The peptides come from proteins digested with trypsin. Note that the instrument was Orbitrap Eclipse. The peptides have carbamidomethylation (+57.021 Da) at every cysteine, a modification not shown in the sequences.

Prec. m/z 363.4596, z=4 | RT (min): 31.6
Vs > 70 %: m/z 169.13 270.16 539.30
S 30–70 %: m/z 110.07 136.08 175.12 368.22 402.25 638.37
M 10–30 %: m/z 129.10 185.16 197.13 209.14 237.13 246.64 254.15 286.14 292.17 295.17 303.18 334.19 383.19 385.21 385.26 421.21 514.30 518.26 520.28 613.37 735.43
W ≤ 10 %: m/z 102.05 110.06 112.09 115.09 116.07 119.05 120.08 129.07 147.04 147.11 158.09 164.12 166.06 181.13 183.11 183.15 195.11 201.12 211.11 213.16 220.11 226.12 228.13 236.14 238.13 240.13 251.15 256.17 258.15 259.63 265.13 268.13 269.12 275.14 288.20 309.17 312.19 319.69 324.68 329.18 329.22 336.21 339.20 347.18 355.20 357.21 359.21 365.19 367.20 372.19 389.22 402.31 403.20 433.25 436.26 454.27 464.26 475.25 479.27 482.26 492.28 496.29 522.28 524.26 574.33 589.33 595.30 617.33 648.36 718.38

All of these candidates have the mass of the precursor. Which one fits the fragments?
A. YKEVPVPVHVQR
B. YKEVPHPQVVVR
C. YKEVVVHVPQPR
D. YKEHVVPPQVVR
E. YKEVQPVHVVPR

A, sequence YKEVPVPVHVQR. Matched b and y ion counts: 15 for A, 7 for B, 5 for C, 4 for D and 6 for E.

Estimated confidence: 0.99
Peaks accounted for:
y1	175.12
y2	303.18
y3	402.25
y4	539.30
y4^2	270.16
y5	638.37
y5^2	319.69
y6	735.43
y6^2	368.22
b2	292.17
b3	421.21
b3^2	211.11
b4	520.28
b5	617.33
b5^2	309.17
y1-NH3	158.09
y4-NH3	522.28
b3-H2O	403.20
a4	492.28
a5	589.33
int(VP-CO)	169.13
int(VP)	197.13
int(VH-CO)	209.14
int(VQ)	228.13
int(VH)	237.13
int(KE-H2O)	240.13
int(KE)	258.15
int(PVH)	334.19
int(VHV)	336.21
int(KEV-H2O)	339.20
int(KEV)	357.21
int(HVQ)	365.19
int(VPVH)	433.25
int(KEVP)	454.27
int(VHVQ)	464.26
immonium E	102.05
immonium H	110.07
immonium R-NH3	112.09
immonium Y	136.08